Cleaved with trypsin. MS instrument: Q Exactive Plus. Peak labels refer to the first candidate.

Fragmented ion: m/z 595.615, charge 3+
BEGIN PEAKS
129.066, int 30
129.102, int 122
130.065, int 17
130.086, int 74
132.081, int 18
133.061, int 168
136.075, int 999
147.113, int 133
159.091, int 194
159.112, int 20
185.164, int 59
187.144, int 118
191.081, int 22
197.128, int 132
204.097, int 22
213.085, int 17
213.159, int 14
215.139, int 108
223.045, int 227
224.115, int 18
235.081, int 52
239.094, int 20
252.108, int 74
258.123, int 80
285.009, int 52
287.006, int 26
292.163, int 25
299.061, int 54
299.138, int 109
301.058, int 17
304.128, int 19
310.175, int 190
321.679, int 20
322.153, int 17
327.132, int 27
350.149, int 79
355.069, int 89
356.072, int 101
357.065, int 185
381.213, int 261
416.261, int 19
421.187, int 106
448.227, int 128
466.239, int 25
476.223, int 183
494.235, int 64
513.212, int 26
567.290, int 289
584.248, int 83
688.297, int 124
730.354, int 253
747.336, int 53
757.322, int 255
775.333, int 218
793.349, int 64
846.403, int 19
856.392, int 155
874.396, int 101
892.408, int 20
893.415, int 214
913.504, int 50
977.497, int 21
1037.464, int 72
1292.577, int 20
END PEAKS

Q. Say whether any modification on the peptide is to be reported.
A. The answer is no.

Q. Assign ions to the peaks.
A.
147.113 y(1)
310.175 y(2)
381.213 y(3)
567.290 y(4)
730.354 y(5)
893.415 y(6)
494.235 b(4)
793.349 b(7)
892.408 b(8)
129.102 y(1)-H2O
130.086 y(1)-NH3
292.163 y(2)-H2O
476.223 b(4)-H2O
688.297 b(6)-H2O
775.333 b(7)-H2O
874.396 b(8)-H2O
1037.464 b(9)-H2O
215.139 a(2)
466.239 a(4)
213.085 int PD
224.115 int NH-CO
252.108 int NH
258.123 int WA
299.138 int YY-CO
322.153 int YW-CO
327.132 int YY
350.149 int YW
421.187 int YWA
513.212 int YYW
584.248 int YYWA
136.075 Imm-Y
159.091 Imm-W

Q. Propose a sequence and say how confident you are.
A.
* EINHPDSVYYWAYK (99%)

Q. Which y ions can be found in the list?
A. y1, y2, y3, y4, y5 and y6.

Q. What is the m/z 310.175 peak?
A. That peak, m/z 310.175, is y(2): the last 2 residues (YK), charge 1+.